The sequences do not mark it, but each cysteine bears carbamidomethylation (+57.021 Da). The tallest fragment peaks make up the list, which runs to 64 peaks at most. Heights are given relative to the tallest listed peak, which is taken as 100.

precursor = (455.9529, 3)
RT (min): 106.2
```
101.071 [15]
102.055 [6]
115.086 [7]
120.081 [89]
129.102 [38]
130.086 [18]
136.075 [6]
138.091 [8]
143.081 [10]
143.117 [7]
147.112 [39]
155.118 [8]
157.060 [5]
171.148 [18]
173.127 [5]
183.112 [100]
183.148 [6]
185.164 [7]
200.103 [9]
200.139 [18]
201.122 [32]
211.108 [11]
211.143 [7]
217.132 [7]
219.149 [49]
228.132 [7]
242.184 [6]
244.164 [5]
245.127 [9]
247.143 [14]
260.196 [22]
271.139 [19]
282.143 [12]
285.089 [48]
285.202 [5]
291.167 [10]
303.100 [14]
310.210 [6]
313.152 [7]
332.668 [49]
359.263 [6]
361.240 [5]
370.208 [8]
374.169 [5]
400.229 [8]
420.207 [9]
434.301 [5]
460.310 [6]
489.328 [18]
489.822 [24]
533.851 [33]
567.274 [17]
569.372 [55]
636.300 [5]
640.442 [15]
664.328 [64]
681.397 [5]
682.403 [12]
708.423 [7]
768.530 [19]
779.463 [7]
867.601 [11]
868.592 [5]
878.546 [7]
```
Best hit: EVAAQVKAPLVLK
How sure: 99%
Could also be: none in contention
Modifications: none; Theoretical neutral mass: 1364.8391 Da; Precursor mass error: -1.7 ppm; Protein: Parkinson disease protein 7 (PARK7, Q99497); Residues: 176-188; Taxon: Homo sapiens; Precursor neutral mass: 1364.837 Da
Marked peaks: {"imm(Q)": 101.071, "a1": 102.055, "y1-H2O": 129.102, "y1-NH3": 130.086, "y1": 147.112, "a2": 201.122, "b2-H2O": 211.108, "y2-H2O": 242.184, "y2": 260.196, "int AAQ": 271.139, "b3-H2O": 282.143, "y5(2+)": 285.202, "int PLV": 310.210, "y3": 359.263, "int VAAQ": 370.208, "y8(2+)": 434.301, "y9-NH3(2+)": 489.822, "y10(2+)": 533.851, "y11(2+)": 569.372, "y6": 640.442, "y7": 768.530, "y8": 867.601}

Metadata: The sample analysed here came from Homo sapiens. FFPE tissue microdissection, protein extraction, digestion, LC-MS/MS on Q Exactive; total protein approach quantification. Conditions of this sample: material: colorectal tissue, microdissected cells (FFPE); clinical group: normal mucosa. The digest was prepared with trypsin. Which fragmentation method? HCD.